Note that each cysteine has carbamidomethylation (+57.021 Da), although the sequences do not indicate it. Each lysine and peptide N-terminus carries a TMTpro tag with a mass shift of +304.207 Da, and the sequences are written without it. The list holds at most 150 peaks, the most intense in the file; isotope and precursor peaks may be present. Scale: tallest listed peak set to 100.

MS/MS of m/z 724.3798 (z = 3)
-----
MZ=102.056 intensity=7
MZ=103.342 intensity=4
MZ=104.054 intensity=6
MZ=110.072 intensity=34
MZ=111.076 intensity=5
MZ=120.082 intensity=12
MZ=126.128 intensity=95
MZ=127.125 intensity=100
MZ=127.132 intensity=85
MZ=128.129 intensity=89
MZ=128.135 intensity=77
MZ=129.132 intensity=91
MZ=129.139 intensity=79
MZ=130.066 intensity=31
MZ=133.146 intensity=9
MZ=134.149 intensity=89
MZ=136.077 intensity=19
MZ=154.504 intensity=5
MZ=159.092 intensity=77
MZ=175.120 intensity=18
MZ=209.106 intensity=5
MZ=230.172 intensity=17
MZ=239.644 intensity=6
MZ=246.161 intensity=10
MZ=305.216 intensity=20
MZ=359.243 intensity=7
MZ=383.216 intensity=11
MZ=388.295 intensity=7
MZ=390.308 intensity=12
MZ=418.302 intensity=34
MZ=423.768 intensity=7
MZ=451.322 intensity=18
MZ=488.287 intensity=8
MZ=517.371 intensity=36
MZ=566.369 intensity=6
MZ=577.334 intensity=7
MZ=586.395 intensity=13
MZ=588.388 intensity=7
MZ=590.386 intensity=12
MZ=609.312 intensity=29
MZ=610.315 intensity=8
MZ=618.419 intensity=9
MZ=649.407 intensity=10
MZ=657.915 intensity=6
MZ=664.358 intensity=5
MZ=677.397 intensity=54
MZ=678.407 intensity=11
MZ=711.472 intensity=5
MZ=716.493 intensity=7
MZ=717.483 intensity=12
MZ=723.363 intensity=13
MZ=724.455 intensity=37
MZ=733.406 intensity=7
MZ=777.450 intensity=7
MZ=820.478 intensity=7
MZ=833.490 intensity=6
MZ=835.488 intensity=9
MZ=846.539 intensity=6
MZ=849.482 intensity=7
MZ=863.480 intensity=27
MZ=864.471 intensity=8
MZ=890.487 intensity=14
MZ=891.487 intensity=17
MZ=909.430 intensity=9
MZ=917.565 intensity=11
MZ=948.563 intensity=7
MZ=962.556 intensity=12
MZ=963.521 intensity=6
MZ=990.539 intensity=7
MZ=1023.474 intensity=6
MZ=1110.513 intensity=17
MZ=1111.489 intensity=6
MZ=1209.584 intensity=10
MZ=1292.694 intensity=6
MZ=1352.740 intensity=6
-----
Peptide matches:
  LVCWVVSNWNPEHAR - 99%
Formula: C92[13C]7H148N26[15N]2O25S
Cleavages seen: 12 of 14
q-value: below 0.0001
From protein: 4-galactosyl-N-acetylglucosaminide 3-alpha-L-fucosyltransferase 9 (Fut9, O88819)
Organism: Mus musculus
Measured neutral mass: 2170.118 Da
Order not shown by the fragments: W9-N10, P11-E12
Annotated peaks:
mz,ion
102.056,imm. E
110.072,imm. H
111.076,imm. H+i
126.128,reporter
127.125,reporter
127.132,reporter
128.129,reporter
128.135,reporter
129.132,reporter
129.139,reporter
133.146,reporter
134.149,reporter
159.092,imm. W
175.120,y1
209.106,internal HA
246.161,y2
305.216,intact tag
383.216,y3
390.308,a1
418.302,b1
517.371,b2
609.312,y5
610.315,y5+i
649.407,a3
677.397,b3
835.488,a4
863.480,b4
909.430,y7
962.556,b5
1023.474,y8
1110.513,y9
1209.584,y10

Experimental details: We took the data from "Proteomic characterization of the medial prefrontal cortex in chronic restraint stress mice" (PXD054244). Organism(s): Mus musculus. Conditions of this sample: material: medial prefrontal cortex. Digested with trypsin. The measurements were made on Orbitrap Fusion Lumos.